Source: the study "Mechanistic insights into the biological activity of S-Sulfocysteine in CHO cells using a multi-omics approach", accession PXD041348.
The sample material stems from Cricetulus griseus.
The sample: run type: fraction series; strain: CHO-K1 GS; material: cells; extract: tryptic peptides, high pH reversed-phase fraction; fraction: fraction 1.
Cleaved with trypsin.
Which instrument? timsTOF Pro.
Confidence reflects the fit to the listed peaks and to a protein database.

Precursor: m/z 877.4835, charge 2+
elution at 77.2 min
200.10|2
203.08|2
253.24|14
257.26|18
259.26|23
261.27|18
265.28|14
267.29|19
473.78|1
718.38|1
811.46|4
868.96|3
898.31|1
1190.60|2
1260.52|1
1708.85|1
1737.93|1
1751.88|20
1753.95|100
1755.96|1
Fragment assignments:
1753.95 p
811.46 b9(2+)
868.96 p-NH3(2+)
1190.60 y8-NH3
Call: [TMTpro]-LEGDNIQDK[TMTpro]N
Certainty: 60%
Lower-ranked matches: something unlisted (confidence 40%)
Neutral mass: 1752.952 Da